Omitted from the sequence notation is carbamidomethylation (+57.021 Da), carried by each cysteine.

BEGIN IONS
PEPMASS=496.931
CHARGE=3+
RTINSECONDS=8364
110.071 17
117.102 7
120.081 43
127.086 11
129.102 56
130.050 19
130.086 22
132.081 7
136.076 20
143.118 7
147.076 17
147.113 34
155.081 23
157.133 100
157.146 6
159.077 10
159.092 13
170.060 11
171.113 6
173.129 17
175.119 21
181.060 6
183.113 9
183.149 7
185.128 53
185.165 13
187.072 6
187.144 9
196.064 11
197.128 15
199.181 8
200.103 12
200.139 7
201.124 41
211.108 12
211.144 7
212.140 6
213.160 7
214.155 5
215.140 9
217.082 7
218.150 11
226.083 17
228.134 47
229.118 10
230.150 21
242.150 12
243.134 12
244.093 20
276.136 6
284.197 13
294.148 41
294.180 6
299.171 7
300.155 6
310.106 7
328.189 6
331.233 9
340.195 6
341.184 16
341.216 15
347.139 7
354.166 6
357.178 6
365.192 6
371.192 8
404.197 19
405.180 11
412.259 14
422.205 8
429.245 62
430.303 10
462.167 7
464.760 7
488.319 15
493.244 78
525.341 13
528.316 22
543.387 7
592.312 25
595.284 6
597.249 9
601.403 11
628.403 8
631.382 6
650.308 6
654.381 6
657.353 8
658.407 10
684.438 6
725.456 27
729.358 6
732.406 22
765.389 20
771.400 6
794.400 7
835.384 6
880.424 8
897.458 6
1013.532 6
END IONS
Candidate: AIVQLENEVAQM(ox)K [near certain, 99%]
Calculated monoisotopic mass: 1487.7654 Da | Intensity explained: 45% | Cleavages seen: 10 of 12 | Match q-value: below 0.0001 | Protein match: Pre-mRNA-splicing factor SPF27 (bcas2, Q5RKQ0) | Location: 198-210 | Measured neutral mass: 1487.771 Da | Residues the ladder does not order: A1-I2, N7-E8
Peak annotations:
- y1-H2O, 129.102
- y1-NH3, 130.086
- y1, 147.113
- a2, 157.133
- b2, 185.128
- y2-CH4SO, 230.150
- y2-H2O, 276.136
- b3, 284.197
- y2, 294.148
- internal VAQ, 299.171
- internal EVA, 300.155
- internal IVQ, 341.216
- internal AQM(ox), 347.139
- internal LEN, 357.178
- internal QLE, 371.192
- y3-H2O, 404.197
- y3-NH3, 405.180
- b4, 412.259
- y3, 422.205
- y4-CH4SO, 429.245
- y4, 493.244
- b5, 525.341
- y5-CH4SO, 528.316
- y5, 592.312
- b6, 654.381
- y6-CH4SO, 657.353
- y7-CH4SO, 771.400
- b8, 897.458
- y9-CH4SO, 1013.532

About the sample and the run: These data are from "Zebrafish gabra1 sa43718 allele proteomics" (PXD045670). The sample material stems from Danio rerio. Recorded for this sample: material: whole brain homogenate. Protease for the digest: trypsin. The mass spectrometer was Q Exactive.